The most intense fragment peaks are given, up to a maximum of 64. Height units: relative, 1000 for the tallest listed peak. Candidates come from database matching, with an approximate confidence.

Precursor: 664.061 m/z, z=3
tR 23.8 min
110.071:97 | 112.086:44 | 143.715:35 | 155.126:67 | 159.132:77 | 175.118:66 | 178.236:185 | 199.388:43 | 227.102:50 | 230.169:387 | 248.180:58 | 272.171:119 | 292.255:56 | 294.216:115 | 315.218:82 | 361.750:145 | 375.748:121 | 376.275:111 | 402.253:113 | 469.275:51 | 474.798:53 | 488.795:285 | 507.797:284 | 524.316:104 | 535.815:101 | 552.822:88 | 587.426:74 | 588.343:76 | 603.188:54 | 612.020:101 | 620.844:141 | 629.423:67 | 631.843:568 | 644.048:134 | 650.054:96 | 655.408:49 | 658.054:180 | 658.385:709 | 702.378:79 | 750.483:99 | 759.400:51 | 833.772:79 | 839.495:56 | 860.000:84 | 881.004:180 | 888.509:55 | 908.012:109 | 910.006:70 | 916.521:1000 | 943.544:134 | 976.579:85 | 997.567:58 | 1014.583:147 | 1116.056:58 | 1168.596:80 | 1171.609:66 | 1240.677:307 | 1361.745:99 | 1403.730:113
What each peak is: prec-NH3^3 (658.385), cleaved tag (230.169), y10 (1240.677), b4^2 (488.795), y8^2 (507.797), prec-H2O^3 (658.054), y8 (1014.583), y10^2 (620.844), y7 (943.544), b2^2 (375.748), y2 (272.171), b1^2 (294.216), y11 (1403.730), b5^2 (524.316), b9 (1361.745), b2 (750.483), b6^2 (552.822), b4 (976.579), b10^2 (860.000), y3^2 (315.218), y11^2 (702.378), b7^2 (588.343), b1 (587.426), y3 (629.423), y1 (175.118), y8-NH3 (997.567), int. PE (227.102), immonium R-NH3 (112.086)
Top hit: [TMT6plex]-K[TMT6plex]YPEAGAGEK[TMT6plex]PR - 0.99
Modifications: a TMT 6/10/11-plex tag on the N-terminus, a TMT 6/10/11-plex tag on K1 and a TMT 6/10/11-plex tag on K10; Molecular formula: C81[13C]12H151N20[15N]3O24; Matched intensity: 51%; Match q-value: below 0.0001; Protein: Aminopeptidase (ENPEP, A0ABI7YXB6); Organism: Felis catus; Neutral mass: 1989.161 Da; Residues the ladder does not order: P3-E4, G8-E9

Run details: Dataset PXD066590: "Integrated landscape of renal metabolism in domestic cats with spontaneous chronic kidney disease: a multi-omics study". Derived from Felis catus. Experimental condition: material: kidney cortex. Cleaved with trypsin. Instrument: Orbitrap Fusion Lumos.